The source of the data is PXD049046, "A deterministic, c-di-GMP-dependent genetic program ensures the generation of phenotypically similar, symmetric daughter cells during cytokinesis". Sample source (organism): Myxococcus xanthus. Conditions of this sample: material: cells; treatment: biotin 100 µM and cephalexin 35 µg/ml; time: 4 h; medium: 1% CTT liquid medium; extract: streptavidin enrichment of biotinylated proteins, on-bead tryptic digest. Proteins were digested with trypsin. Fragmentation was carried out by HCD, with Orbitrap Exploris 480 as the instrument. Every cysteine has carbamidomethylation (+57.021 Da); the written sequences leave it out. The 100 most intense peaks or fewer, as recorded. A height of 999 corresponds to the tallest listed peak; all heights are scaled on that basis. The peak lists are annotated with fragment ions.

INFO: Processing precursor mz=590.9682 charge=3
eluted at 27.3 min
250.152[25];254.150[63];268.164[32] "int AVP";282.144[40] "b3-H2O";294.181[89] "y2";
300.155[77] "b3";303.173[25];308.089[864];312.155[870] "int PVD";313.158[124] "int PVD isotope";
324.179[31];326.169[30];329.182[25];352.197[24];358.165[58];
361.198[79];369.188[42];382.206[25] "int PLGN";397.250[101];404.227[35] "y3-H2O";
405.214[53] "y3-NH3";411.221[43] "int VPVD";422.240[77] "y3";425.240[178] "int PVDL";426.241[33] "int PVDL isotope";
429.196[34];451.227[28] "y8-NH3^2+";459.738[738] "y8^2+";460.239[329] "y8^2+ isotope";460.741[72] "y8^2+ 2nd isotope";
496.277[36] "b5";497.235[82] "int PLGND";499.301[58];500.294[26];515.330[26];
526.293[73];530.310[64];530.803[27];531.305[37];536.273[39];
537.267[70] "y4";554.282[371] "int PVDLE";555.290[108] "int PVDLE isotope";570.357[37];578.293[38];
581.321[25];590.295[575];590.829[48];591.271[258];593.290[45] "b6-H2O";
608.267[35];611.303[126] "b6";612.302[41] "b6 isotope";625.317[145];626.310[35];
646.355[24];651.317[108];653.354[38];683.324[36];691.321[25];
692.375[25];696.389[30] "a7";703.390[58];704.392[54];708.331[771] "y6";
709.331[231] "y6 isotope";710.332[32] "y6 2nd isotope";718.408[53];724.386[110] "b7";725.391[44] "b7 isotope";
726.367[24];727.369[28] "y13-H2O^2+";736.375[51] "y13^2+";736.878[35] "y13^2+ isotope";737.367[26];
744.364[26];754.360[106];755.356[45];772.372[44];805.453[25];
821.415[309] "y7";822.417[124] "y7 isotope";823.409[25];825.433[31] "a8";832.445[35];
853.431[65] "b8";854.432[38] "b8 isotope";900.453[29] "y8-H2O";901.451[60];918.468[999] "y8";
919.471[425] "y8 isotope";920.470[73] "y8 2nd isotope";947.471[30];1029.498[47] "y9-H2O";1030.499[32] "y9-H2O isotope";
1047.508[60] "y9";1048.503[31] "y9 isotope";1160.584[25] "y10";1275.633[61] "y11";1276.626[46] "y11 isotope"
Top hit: EAVPVDLEPLGNDQFK
P(correct): 99%
Mods: none
Chemical formula: C79H123N19O27
Monoisotopic mass: 1769.8836 Da
Mass error: -0.5 ppm
Explained intensity: 66%
Backbone bonds with an ion: 10 of 15
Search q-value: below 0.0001
Measured neutral mass: 1769.883 Da
Residues the ladder does not order: E1-V3, P4-V5, G11-N12, F15-K16